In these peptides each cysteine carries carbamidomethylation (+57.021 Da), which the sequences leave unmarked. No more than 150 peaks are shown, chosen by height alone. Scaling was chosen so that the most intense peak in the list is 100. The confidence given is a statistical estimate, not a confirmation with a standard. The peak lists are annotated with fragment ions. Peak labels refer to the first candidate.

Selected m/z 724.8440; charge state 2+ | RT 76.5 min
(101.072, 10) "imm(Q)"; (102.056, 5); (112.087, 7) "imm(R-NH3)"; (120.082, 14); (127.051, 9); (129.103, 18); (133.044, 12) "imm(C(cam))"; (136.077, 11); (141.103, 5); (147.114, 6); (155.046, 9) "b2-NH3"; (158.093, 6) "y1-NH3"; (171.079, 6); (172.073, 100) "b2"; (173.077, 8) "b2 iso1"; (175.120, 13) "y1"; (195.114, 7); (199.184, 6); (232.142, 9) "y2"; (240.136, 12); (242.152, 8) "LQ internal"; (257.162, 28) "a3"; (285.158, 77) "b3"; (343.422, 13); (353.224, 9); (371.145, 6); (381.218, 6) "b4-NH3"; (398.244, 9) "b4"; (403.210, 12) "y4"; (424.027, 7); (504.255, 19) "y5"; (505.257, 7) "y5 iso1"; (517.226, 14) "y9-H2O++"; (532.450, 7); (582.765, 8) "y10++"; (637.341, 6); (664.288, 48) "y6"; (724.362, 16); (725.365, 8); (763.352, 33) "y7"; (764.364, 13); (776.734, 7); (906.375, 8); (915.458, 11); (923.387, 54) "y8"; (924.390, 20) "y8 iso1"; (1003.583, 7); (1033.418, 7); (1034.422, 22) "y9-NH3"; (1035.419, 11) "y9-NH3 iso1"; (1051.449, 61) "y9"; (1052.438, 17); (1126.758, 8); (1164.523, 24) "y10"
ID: GNLLQCVCTGNGR
Confidence in the match: 0.99
PTMs: only the fixed ones
Precursor error: +5.1 ppm
Matched intensity: 72%
Backbone bonds with an ion: 10 of 12
Protein's organism: Mus musculus
Order not fixed by the main ion series: G1-N2, G10-N11

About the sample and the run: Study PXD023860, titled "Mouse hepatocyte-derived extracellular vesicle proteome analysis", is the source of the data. Biological source: Mus musculus. Sample conditions: strain: AML12; material: extracellular vesicles from hepatocyte conditioned medium; genotype: wild type; medium: serum-free medium; time: 48 h conditioning; extract: ultracentrifugation EV pellet. Digestion protease: trypsin. Mass spectrometer used: Q Exactive.